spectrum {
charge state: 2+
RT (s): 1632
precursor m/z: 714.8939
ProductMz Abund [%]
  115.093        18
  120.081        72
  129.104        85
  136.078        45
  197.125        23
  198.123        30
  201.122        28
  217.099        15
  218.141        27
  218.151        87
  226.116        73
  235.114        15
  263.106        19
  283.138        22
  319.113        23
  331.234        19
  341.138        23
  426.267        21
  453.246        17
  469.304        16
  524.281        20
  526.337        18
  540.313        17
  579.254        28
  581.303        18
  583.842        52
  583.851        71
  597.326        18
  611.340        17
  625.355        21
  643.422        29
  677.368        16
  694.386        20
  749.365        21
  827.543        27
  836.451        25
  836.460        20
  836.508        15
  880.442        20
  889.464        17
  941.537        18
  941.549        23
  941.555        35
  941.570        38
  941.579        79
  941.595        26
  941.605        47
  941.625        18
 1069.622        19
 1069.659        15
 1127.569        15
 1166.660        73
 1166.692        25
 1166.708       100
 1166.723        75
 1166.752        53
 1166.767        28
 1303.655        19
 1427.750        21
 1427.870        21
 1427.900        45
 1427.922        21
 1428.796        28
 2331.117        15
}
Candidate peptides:
1. FDPQGGLAGIAAIKA [near certain]
Elemental formula: C65H105N17O19; Precursor mass error: -2.8 ppm; Bonds covered: 7 of 14; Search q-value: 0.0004; From protein: HLA class II histocompatibility antigen, DO alpha chain (HLA-DOA, P06340); Location: 80-94
Peak assignments:
120.081: immonium F
201.122: y2-NH3
218.151: y2
263.106: b2
331.234: y3
453.246: PQGGL internal
583.851: y13^2
643.422: y7
827.543: y9
941.579: y11
1069.622: y12
1166.692: y13
1428.796: p

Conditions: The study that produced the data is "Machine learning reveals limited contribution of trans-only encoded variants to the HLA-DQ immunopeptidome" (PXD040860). Sample: Homo sapiens. Conditions of this sample: run type: fraction series; strain: IHW09090; material: HLA-homozygous B lymphoblastoid cells; medium: RPMI with 15% fetal bovine serum and sodium pyruvate; extract: HLA-DQ-bound peptides (SPVL3 antibody affinity eluate); fraction: RP-HPLC fraction 23. Protease: none. These spectra were measured on TripleTOF 5600.